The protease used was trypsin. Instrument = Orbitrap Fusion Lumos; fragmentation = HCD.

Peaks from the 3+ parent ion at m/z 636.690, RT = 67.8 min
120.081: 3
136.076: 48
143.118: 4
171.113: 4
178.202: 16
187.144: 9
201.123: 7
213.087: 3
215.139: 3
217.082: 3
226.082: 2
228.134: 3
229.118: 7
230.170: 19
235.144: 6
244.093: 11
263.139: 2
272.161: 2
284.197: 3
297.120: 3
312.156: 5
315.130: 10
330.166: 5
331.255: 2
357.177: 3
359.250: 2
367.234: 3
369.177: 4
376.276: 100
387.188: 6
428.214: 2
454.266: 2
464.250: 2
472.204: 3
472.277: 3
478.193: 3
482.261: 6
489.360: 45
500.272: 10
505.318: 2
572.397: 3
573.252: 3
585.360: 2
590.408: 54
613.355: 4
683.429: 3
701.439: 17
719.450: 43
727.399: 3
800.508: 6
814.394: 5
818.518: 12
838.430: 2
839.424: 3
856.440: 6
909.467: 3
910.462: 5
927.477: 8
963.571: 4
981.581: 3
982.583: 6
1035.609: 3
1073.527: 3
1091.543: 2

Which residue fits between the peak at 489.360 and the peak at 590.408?
The observed gap, 101.048, agrees with the residue mass of threonine (T), 101.048.

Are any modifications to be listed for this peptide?
Yes. What should be reported: a TMT 6/10/11-plex tag on K15.

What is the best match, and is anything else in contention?
LGLTDINEAYVETLK[+229.1629] (high)

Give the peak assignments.
y1 (376.28); y3 (590.41); imm Y (136.08); y2 (489.36); y4 (719.45); tag ion (230.17); y4-H2O (701.44); y5 (818.52); internal NE (244.09); b5 (500.27); internal NEA (315.13); internal LT-CO (187.14); b9 (927.48); internal DI-CO (201.12); internal DI (229.12); b5-H2O (482.26); b8 (856.44); internal YV-CO (235.14); y5-H2O (800.51); internal GLTD (387.19); internal LTD-H2O (312.16); internal LTD (330.17); a2 (143.12); b6 (613.36); b2 (171.11); y6-H2O (963.57); b7 (727.40); y6 (981.58); internal LT (215.14); b9-H2O (909.47); internal NEAY (478.19); internal DINE (472.20); y3-H2O (572.40); internal IN (228.13); internal INE (357.18); internal NEA-H2O (297.12); a5 (472.28); b4-H2O (367.23); internal TD (217.08); b3 (284.20); internal YV (263.14); b8-H2O (838.43); internal GLT (272.16); a6 (585.36); y1-NH3 (359.25); internal NE-H2O (226.08); internal INEA (428.21)

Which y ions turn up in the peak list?
y1, y2, y3, y4, y5 and y6.